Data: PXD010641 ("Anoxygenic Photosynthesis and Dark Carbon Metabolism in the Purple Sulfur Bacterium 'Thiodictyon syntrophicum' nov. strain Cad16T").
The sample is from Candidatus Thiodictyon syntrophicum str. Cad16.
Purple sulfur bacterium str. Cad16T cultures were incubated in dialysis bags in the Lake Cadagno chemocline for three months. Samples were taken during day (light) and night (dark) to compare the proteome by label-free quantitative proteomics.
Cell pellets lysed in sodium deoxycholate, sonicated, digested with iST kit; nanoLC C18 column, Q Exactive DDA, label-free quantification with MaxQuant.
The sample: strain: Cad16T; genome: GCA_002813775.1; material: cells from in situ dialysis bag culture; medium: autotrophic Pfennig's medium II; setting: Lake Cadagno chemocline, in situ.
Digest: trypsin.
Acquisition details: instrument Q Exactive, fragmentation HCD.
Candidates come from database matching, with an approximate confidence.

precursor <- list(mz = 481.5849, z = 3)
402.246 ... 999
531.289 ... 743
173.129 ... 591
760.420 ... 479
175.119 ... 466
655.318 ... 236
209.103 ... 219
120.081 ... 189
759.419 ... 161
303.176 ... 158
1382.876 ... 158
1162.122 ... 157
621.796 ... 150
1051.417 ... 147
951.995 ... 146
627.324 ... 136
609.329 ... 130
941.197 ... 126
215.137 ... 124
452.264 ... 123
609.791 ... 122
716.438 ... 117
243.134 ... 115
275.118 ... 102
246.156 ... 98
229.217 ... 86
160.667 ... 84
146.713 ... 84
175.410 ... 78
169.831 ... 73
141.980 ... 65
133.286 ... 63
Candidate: AHLEGFGSLEGVAR, 0.90
Formula: C63H99N19O20
Theoretical neutral mass: 1441.7314 Da
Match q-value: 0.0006
Taxon: Candidatus Thiodictyon
Measured neutral mass: 1441.733 Da
Fragment matches: 175.119 -> y1, 246.156 -> y2, 402.246 -> y4, 531.289 -> y5, 209.103 -> b2, 655.318 -> b6, 627.324 -> a6, 215.137 -> int. LE-CO, 243.134 -> int. LE, 120.081 -> F immonium